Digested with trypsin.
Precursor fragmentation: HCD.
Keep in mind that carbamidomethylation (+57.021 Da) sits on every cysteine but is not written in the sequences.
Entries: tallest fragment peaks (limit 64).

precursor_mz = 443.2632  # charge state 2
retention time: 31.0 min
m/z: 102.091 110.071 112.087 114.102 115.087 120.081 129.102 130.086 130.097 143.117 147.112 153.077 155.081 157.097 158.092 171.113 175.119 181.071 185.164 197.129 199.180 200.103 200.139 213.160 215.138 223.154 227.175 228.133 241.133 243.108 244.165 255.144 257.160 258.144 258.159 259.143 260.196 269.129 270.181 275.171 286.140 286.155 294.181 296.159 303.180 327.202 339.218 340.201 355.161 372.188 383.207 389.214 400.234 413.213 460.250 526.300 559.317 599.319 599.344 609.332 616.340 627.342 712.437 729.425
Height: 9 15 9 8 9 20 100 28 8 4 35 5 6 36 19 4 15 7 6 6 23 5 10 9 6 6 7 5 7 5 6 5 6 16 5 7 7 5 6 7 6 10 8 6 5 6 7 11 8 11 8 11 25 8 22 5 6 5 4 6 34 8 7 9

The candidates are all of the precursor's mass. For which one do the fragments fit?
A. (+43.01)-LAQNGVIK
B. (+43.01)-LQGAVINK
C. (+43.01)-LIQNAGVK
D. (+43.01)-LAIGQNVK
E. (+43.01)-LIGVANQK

Candidate E: (+43.01)-LIGVANQK. b and y ions matched in the spectrum: 5 for A, 4 for B, 5 for C, 5 for D and 10 for E.

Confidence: 0.99
Peaks accounted for:
| m/z | ion |
|---|---|
| 147.11 | y1 |
| 275.17 | y2 |
| 389.21 | y3 |
| 460.25 | y4 |
| 559.32 | y5 |
| 616.34 | y6 |
| 729.43 | y7 |
| 157.10 | b1 |
| 270.18 | b2 |
| 327.20 | b3 |
| 130.09 | y1-NH3 |
| 257.16 | y2-H2O |
| 258.14 | y2-NH3 |
| 372.19 | y3-NH3 |
| 599.32 | y6-NH3 |
| 129.10 | a1 |
| 143.12 | internal IG-CO |
| 171.11 | internal IG |
| 228.13 | internal GVA |
| 243.11 | internal NQ |
| 413.21 | internal VANQ |